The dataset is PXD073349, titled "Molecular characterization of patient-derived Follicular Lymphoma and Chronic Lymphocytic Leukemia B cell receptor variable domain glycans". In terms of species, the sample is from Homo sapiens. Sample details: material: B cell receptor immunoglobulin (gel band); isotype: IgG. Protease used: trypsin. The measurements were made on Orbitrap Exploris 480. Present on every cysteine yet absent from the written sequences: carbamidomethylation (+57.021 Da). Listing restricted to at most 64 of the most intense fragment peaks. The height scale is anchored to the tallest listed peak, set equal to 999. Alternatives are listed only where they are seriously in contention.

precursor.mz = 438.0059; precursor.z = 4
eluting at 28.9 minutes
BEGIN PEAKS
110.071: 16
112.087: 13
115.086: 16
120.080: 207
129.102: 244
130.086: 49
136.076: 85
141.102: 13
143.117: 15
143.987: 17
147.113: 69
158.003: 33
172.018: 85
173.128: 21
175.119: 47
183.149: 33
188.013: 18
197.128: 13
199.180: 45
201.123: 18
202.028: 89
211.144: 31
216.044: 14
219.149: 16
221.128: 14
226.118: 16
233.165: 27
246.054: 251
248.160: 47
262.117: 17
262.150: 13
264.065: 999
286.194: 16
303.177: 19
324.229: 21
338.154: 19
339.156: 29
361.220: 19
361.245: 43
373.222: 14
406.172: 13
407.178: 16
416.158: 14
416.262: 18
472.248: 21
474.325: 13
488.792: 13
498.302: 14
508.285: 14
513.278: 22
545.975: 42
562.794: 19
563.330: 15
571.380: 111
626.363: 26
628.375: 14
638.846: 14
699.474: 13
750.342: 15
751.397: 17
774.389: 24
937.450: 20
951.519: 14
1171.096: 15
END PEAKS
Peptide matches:
- LLRDQFNYKPILTK	very strong, 99%
Mods: none
Elemental formula: C82H133N21O21
Monoisotopic mass: 1747.9985 Da
Matched intensity: 34%
Bond coverage: 11 of 13
Neutral mass: 1747.994 Da
Identified fragments: 112.087 is R-NH3 immonium | 120.080 is F immonium | 129.102 is y1-H2O | 130.086 is y1-NH3 | 136.076 is Y immonium | 147.113 is y1 | 199.180 is a2 | 248.160 is y2 | 286.194 is y5 2+ | 324.229 is int PIL | 361.245 is y3 | 474.325 is y4 | 488.792 is y8 2+ | 498.302 is b4 | 508.285 is y12 3+ | 513.278 is int LRDQ | 545.975 is y13 3+ | 571.380 is y5 | 626.363 is b5 | 699.474 is y6